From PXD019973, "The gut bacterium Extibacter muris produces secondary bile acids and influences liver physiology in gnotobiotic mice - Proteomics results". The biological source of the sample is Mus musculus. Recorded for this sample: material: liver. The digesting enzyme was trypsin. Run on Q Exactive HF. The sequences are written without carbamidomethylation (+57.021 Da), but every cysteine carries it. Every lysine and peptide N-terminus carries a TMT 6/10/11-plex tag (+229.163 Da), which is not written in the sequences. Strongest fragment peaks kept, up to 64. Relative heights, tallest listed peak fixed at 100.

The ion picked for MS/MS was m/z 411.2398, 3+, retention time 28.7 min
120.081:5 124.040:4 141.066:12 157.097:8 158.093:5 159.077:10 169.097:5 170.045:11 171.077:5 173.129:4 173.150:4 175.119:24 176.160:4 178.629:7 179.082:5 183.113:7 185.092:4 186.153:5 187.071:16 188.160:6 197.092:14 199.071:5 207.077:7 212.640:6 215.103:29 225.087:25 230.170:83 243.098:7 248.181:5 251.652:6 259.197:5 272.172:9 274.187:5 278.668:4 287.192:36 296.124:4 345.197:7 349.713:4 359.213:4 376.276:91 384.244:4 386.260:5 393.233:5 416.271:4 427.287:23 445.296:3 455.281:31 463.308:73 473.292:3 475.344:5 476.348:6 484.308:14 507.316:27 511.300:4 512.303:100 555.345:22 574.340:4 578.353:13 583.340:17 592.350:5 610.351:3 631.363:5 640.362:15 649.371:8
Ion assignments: y(1) = 376.276; y(2) = 463.308; y(3) = 592.350; y(4) = 649.371; b(1) = 287.192; b(2) = 384.244; b(3) = 455.281; b(4) = 512.303; b(5) = 583.340; b(6) = 640.362; y(2)-H2O = 445.296; y(3)-H2O = 574.340; y(4)-H2O = 631.363; a(1) = 259.197; a(3) = 427.287; a(4) = 484.308; a(5) = 555.345; GE-CO internal = 159.077; PA internal = 169.097; GE internal = 187.071; cleaved tag = 230.170
Matches:
- GPAGAGESK 99%
Modified residues: only the fixed ones
Formula: C47[13C]8H92N12[15N]2O17
Bond coverage: 8 of 8
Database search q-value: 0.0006
Taxon: Mus musculus
Neutral mass: 1230.698 Da
Residues the ladder does not order: none